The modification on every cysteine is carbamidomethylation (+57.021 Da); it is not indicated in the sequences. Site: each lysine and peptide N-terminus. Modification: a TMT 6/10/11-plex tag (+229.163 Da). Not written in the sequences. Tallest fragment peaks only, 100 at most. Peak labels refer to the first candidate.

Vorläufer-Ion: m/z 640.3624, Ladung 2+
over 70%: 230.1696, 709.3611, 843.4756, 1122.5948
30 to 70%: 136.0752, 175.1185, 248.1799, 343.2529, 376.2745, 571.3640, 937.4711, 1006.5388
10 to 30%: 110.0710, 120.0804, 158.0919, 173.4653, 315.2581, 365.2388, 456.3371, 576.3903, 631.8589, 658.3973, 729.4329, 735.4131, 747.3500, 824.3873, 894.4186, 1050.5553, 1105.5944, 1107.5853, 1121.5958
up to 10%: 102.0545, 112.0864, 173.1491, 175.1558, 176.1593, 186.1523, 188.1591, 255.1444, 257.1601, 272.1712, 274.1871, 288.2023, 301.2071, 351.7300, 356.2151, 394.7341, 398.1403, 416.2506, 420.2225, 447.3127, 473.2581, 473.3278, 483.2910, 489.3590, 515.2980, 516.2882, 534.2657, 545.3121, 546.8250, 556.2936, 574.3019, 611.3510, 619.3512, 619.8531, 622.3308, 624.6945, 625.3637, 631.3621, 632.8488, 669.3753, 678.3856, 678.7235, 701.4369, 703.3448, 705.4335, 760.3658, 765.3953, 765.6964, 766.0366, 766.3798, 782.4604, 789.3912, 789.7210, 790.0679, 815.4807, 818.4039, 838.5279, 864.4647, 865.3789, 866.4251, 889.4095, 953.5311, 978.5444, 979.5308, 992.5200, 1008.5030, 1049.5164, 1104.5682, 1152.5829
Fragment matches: 112.0864 = immonium R-NH3 | 136.0752 = immonium Y | 158.0919 = y1-NH3 | 175.1185 = y1 | 230.1696 = tag ion | 257.1601 = y2-NH3 | 274.1871 = y2 | 315.2581 = a1 | 343.2529 = b1 | 420.2225 = y3-NH3 | 456.3371 = b2 | 534.2657 = y4-NH3 | 571.3640 = b3 | 622.3308 = y5 | 631.3621 = p-H2O++ | 631.8589 = p-H2O++ iso1 | 658.3973 = b4 | 701.4369 = a5 | 709.3611 = y6 | 729.4329 = b5 | 815.4807 = a6 | 824.3873 = y7 | 843.4756 = b6 | 937.4711 = y8 | 978.5444 = a7 | 1006.5388 = b7
Interpretation: LLDSANYVR
Confidence: firm, 99%
Close rivals: none close
Mass error: -2.5 ppm | Cleavages seen: 8 of 8 | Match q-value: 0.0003

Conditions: organism=Thermochaetoides thermophila. Recorded for this sample: strain: CGMCC 3.17990; material: mycelium; medium: CCM medium; time: 3 days growth; temperature: 30, 50 and 55 °C mixed in one TMT set; fraction: 12. The digest was prepared with trypsin. Spectra were recorded on Q Exactive Plus using HCD fragmentation.